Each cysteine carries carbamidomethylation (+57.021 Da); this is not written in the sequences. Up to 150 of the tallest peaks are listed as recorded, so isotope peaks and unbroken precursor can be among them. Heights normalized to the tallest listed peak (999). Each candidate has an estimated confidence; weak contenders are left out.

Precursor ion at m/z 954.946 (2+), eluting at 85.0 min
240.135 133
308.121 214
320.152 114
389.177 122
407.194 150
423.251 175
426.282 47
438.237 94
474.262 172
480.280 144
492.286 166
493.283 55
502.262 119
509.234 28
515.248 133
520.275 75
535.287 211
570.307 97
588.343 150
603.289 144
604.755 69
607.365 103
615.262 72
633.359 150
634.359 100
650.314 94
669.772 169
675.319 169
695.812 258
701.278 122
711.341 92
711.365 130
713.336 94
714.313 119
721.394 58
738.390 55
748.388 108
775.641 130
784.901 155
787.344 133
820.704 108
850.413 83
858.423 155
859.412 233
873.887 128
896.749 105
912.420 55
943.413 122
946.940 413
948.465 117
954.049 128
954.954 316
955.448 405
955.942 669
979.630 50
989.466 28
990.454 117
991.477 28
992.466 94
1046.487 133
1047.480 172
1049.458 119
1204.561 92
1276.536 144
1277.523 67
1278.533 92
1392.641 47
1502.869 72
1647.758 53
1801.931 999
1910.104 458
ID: VYGSLLDDGMFCAGYLK - confident
Theoretical neutral mass: 1907.8798 Da | Explained intensity: 29% | Precursor neutral mass: 1907.877 Da | Residues whose order the peaks leave open: V1-S4, C12-A13, G14-K17
Fragment annotation: parent++ 13C2 955.942 | parent++ 13C 955.448 | parent++ 954.954 | a5 492.286 | y7 858.423 | b4 407.194 | b6 633.359 | y4 480.280 | y11 1276.536 | y9 1046.487 | b4-H2O 389.177 | b5-H2O 502.262 | b7 748.388 | b6 13C 634.359 | y6 711.341 | b5 520.275 | y8 989.466

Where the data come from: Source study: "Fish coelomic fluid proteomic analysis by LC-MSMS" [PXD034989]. Digestion: trypsin. The data come from timsTOF Pro.